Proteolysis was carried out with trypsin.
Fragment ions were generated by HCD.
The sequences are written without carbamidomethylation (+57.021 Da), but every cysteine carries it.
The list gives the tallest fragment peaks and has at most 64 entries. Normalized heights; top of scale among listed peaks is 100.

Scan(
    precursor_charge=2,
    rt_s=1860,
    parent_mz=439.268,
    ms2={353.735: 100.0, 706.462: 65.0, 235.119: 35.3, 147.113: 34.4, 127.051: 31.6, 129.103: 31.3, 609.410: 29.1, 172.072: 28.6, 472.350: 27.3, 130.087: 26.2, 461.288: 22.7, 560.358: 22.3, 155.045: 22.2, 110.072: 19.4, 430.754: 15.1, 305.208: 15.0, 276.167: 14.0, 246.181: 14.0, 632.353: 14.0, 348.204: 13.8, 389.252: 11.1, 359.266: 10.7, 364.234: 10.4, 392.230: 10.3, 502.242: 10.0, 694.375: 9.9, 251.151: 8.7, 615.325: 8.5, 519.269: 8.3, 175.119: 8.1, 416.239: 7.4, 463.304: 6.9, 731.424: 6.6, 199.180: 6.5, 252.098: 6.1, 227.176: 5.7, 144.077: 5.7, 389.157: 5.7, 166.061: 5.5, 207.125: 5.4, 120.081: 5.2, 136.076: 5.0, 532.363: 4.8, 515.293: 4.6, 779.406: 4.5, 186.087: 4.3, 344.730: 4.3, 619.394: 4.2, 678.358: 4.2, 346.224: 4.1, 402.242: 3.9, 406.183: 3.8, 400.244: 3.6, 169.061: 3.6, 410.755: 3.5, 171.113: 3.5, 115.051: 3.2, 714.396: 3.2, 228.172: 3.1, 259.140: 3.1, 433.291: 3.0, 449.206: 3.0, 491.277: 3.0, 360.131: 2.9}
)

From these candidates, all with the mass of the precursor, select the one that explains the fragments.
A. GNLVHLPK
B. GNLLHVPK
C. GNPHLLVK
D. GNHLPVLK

C: GNPHLLVK.

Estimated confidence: 0.99
Fragment assignments:
ion	m/z
y6^2	353.74
y6	706.46
PH internal	235.12
y1	147.11
y1-18	129.10
y5	609.41
b2	172.07
y4	472.35
y1-17	130.09
PHLL internal	461.29
PHLLV internal	560.36
b2-17	155.05
Imm-H	110.07
precursor-17^2	430.75
y5^2	305.21
y2	246.18
b6	632.35
PHL internal	348.20
y3	359.27
HLL internal	364.23
b5-17	502.24
HL internal	251.15
b6-17	615.33
b5	519.27
HLLV internal	463.30
b7	731.42
LL-28 internal	199.18
b3-17	252.10
LL internal	227.18
a2	144.08
b4-17	389.16
PH-28 internal	207.13
y7-17^2	402.24
b4	406.18
y7^2	410.76
b7-17	714.40
y2-18	228.17
a5	491.28